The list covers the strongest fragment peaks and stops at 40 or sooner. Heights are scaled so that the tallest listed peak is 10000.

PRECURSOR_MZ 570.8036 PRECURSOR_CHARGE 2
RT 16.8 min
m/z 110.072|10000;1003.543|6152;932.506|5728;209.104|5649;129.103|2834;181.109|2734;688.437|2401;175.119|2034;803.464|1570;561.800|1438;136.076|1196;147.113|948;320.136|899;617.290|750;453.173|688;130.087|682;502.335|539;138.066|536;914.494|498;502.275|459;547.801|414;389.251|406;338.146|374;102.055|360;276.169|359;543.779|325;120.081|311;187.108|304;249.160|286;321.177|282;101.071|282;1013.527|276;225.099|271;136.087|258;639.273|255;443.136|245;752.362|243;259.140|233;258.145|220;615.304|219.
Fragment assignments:
y1: 175.12
y2: 276.17
y3: 389.25
y4: 502.34
y5: 688.44
y6: 803.46
y7: 932.51
y8: 1003.54
y8 2+: 502.28
b2: 209.10
b3: 338.15
b4: 453.17
b5: 639.27
b6: 752.36
y2-NH3: 259.14
y7-H2O: 914.49
a2: 181.11
parent-H2O 2+: 561.80
imm. E: 102.06
imm. H: 110.07
What it could be:
1. HAEDK[+58.0055]LITR	75%
Observed mass: 1139.593 Da

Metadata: Digestion was done with trypsin. Spectra were acquired on Q Exactive HF-X.